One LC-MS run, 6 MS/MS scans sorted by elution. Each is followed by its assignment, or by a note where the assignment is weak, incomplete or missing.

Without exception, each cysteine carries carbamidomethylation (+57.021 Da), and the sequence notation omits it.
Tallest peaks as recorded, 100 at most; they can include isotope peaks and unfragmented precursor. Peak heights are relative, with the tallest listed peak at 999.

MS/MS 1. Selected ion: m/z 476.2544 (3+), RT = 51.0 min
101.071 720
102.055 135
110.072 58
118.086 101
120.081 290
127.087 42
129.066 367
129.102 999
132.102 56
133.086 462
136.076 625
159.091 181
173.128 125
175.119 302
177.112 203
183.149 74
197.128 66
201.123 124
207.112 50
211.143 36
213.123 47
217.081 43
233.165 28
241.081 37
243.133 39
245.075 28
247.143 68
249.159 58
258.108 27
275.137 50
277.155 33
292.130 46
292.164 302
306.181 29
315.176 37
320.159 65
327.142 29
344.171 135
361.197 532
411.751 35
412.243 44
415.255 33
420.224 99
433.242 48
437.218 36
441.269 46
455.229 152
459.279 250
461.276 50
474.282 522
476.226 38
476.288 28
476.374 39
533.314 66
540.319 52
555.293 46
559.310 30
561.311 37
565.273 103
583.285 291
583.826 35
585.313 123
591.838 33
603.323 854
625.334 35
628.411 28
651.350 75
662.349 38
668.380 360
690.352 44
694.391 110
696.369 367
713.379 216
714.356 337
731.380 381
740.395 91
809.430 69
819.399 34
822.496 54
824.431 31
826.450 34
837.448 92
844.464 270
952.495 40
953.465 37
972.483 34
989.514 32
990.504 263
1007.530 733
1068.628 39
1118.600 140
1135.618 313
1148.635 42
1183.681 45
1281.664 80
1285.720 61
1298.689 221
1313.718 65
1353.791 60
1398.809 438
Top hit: GAYKYIQELWR
Conf.: 0.99
Not ruled out: n/a
Cleavages seen: 9 of 10
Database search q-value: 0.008
Source protein: Large ribosomal subunit protein eL15 (Rpl15, Q9CZM2)
Precursor neutral mass: 1425.741 Da
Stretches of unproven order: G1-A2
Matched peaks: {"175.119": "y1 +R", "361.197": "y2 +W", "474.282": "y3 +L", "603.323": "y4 +E", "731.380": "y5 +Q", "844.464": "y6 +I", "1007.530": "y7 +Y", "1135.618": "y8 +K", "1298.689": "y9 +Y", "129.066": "b2 +GA", "292.130": "b3 +Y", "420.224": "b4 +K", "583.285": "b5 +Y", "696.369": "b6 +I", "824.431": "b7 +Q", "953.465": "b8 +E", "344.171": "y2-NH3", "585.313": "y4-H2O", "713.379": "y5-H2O", "714.356": "y5-NH3", "826.450": "y6-H2O", "989.514": "y7-H2O", "990.504": "y7-NH3", "1118.600": "y8-NH3", "559.310": "y8-H2O++", "1281.664": "y9-NH3", "565.273": "b5-H2O", "101.071": "a2", "555.293": "a5", "668.380": "a6", "243.133": "internal-EL", "249.159": "internal-YI-CO", "258.108": "internal-QE", "277.155": "internal-YI", "292.164": "internal-YK", "455.229": "internal-YKY", "102.055": "imm E", "136.076": "imm Y", "159.091": "imm W"}

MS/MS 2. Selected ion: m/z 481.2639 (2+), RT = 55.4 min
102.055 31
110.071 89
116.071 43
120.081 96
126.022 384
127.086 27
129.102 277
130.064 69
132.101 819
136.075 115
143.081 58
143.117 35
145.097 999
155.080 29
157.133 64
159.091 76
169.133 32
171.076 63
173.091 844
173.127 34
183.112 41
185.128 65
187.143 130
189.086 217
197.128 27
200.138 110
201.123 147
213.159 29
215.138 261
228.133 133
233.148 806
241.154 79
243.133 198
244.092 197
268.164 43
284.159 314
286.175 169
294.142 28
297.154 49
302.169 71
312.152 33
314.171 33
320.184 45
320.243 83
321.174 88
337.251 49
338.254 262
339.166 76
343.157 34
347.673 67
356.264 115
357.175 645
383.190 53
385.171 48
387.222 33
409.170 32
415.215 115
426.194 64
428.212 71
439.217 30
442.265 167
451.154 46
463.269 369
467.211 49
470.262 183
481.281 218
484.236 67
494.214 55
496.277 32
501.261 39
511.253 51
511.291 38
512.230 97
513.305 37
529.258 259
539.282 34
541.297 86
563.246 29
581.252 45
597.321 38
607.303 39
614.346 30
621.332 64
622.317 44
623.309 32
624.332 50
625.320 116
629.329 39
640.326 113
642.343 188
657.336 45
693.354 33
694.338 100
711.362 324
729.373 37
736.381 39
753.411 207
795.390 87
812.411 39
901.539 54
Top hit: TALENLSTL
Conf.: 0.98
Not ruled out: n/a
Cleavages seen: 7 of 8
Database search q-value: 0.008
Source protein: Fatty acid synthase (Fasn, P19096)
Precursor neutral mass: 960.513 Da
Stretches of unproven order: T1-A2
Matched peaks: {"132.101": "y1 +L", "233.148": "y2 +T", "320.184": "y3 +S", "173.091": "b2 +TA", "286.175": "b3 +L", "415.215": "b4 +E", "529.258": "b5 +N", "642.343": "b6 +L", "729.373": "b7 +S", "215.138": "y2-H2O", "302.169": "y3-H2O", "155.080": "b2-H2O", "268.164": "b3-H2O", "511.253": "b5-H2O", "512.230": "b5-NH3", "624.332": "b6-H2O", "625.320": "b6-NH3", "711.362": "b7-H2O", "812.411": "b8-H2O", "145.097": "a2", "387.222": "a4", "501.261": "a5", "614.346": "a6", "157.133": "internal-AL-CO", "171.076": "internal-ST-H2O", "173.127": "internal-LS-CO", "183.112": "internal-LS-H2O", "185.128": "internal-AL", "189.086": "internal-ST", "200.138": "internal-NL-CO", "201.123": "internal-LS", "228.133": "internal-NL", "243.133": "internal-LE", "244.092": "internal-EN", "314.171": "internal-ALE", "339.166": "internal-LEN-H2O", "357.175": "internal-LEN", "428.212": "internal-ALEN", "470.262": "internal-LENL", "102.055": "imm E"}

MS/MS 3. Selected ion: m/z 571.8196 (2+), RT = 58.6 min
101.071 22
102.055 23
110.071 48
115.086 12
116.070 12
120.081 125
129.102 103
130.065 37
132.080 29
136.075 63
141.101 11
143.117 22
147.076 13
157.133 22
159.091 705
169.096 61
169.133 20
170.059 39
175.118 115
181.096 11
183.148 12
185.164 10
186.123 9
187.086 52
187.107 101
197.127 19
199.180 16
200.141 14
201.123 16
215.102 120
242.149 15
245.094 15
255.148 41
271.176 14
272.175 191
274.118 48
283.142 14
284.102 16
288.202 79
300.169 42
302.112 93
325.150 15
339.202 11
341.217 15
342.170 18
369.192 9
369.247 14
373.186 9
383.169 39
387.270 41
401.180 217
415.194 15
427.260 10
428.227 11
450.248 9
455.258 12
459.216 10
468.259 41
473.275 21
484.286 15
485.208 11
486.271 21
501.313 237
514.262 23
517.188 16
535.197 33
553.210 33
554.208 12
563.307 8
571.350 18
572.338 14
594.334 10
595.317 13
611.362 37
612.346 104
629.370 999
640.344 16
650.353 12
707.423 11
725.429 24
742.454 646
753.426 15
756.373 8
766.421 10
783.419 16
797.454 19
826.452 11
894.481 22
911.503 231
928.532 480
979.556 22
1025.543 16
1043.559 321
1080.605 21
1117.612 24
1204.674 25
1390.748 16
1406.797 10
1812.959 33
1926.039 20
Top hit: VDWIQNVLR
Conf.: 0.99
Not ruled out: n/a
Cleavages seen: 8 of 8
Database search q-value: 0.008
Source protein: Myeloblastin (Prtn3, Q61096)
Precursor neutral mass: 1141.625 Da
Stretches of unproven order: none
Matched peaks: {"175.118": "y1 +R", "288.202": "y2 +L", "387.270": "y3 +V", "501.313": "y4 +N", "629.370": "y5 +Q", "742.454": "y6 +I", "928.532": "y7 +W", "1043.559": "y8 +D", "215.102": "b2 +VD", "401.180": "b3 +W", "514.262": "b4 +I", "271.176": "y2-NH3", "484.286": "y4-NH3", "612.346": "y5-NH3", "725.429": "y6-NH3", "911.503": "y7-NH3", "1025.543": "y8-H2O", "383.169": "b3-H2O", "187.107": "a2", "373.186": "a3", "486.271": "a4", "563.307": "prec-NH3++", "242.149": "internal-IQ", "272.175": "internal-WI-CO", "274.118": "internal-DW-CO", "300.169": "internal-WI", "302.112": "internal-DW", "415.194": "internal-DWI", "428.227": "internal-WIQ", "455.258": "internal-IQNV", "101.071": "imm Q", "159.091": "imm W"}

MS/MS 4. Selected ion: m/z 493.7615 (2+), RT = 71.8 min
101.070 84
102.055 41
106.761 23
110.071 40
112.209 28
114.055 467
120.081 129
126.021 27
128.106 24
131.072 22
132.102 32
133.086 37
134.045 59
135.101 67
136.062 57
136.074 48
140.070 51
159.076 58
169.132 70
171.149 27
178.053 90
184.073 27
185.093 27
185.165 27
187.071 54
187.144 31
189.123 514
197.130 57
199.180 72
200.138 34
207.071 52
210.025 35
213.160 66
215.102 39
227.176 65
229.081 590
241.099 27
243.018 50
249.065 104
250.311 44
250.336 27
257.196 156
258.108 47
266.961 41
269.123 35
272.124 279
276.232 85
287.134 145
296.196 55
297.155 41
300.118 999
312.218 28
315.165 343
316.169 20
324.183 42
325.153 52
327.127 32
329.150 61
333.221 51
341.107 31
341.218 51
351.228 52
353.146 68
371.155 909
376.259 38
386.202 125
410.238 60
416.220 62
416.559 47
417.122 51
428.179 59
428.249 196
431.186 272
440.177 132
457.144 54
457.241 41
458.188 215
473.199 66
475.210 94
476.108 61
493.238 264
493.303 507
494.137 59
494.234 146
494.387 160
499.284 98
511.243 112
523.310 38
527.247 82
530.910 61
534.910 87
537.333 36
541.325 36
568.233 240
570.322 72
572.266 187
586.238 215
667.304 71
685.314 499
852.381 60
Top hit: (ac)-ADAASQVLLG
Conf.: 0.98
Not ruled out: n/a
Cleavages seen: 7 of 9
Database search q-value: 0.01
Source protein: Mitochondrial carrier homolog 2 (Mtch2, Q791V5)
Precursor neutral mass: 985.508 Da
Stretches of unproven order: Q6-V7, L9-G10
Matched peaks: {"189.123": "y2 +LG", "114.055": "b1 +(ac)-A", "229.081": "b2 +D", "300.118": "b3 +A", "371.155": "b4 +A", "458.188": "b5 +S", "685.314": "b7 +QV", "353.146": "b4-H2O", "440.177": "b5-H2O", "568.233": "b6-H2O", "667.304": "b7-H2O", "272.124": "a3", "159.076": "internal-AS", "185.165": "internal-VL-CO", "187.071": "internal-DA", "199.180": "internal-LL-CO", "213.160": "internal-VL", "227.176": "internal-LL", "258.108": "internal-DAA", "269.123": "internal-ASQ-H2O", "287.134": "internal-ASQ", "297.155": "internal-SQV-H2O", "315.165": "internal-SQV", "341.218": "internal-QVL", "386.202": "internal-ASQV", "428.249": "internal-SQVL", "101.070": "imm Q", "316.169": "internal-SQV iso1"}

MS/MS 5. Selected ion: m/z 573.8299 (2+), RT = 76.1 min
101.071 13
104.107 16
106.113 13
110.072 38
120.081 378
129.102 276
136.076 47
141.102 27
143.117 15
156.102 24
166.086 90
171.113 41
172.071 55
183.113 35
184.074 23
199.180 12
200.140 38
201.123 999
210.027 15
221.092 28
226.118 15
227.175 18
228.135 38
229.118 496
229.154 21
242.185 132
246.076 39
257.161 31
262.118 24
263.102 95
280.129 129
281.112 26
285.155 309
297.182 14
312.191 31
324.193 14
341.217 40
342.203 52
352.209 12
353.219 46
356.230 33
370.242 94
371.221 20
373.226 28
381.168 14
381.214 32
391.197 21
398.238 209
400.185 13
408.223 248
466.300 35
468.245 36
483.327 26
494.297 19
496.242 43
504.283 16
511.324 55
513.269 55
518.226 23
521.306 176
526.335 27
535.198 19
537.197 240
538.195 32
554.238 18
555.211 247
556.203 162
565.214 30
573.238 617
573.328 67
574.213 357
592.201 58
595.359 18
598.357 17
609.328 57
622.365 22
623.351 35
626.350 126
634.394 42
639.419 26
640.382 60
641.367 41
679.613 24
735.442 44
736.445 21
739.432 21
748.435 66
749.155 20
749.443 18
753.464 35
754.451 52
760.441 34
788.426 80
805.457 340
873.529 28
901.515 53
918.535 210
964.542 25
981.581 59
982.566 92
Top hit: DIIGNILKNF
Conf.: 0.99
Not ruled out: n/a
Cleavages seen: 8 of 9
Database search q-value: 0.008
Source protein: Neutrophilic granule protein (Ngp, O08692)
Precursor neutral mass: 1145.645 Da
Stretches of unproven order: D1-I2
Matched peaks: {"166.086": "y1 +F", "280.129": "y2 +N", "408.223": "y3 +K", "521.306": "y4 +L", "634.394": "y5 +I", "748.435": "y6 +N", "805.457": "y7 +G", "918.535": "y8 +I", "229.118": "b2 +DI", "342.203": "b3 +I", "513.269": "b5 +GN", "626.350": "b6 +I", "739.432": "b7 +L", "981.581": "b9 +KN", "262.118": "y2-H2O", "263.102": "y2-NH3", "391.197": "y3-NH3", "504.283": "y4-NH3", "788.426": "y7-NH3", "901.515": "y8-NH3", "324.193": "b3-H2O", "381.214": "b4-H2O", "496.242": "b5-NH3", "609.328": "b6-NH3", "964.542": "b9-NH3", "201.123": "a2", "598.357": "a6", "143.117": "internal-IG-CO", "171.113": "internal-IG", "172.071": "internal-GN", "199.180": "internal-II-CO", "200.140": "internal-NI-CO", "227.175": "internal-II", "228.135": "internal-NI", "242.185": "internal-LK", "285.155": "internal-IGN", "341.217": "internal-NIL", "356.230": "internal-LKN", "398.238": "internal-IIGN", "120.081": "imm F", "749.443": "y6 iso1"}

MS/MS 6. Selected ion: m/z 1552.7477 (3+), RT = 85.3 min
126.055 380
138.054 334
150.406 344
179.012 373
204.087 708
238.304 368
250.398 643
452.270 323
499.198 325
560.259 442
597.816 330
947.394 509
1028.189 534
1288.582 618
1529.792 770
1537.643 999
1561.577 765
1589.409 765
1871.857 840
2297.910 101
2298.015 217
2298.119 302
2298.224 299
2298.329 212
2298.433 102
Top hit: no reliable match
Precursor neutral mass: 4655.221 Da

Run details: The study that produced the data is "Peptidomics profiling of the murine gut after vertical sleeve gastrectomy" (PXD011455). The specimen is from Mus musculus. The study asks whether raised plasma GLP-1 and PYY after bariatric surgery come from changes in gut hormone production. Peptides were profiled in stomach, intestinal regions and pancreas of mice after vertical sleeve gastrectomy or sham surgery. Sample details: extract: 80% acetonitrile supernatant, HLB solid phase extraction, reduced and alkylated peptides. No protease was used to prepare these peptides. For these measurements the instrument was Q Exactive.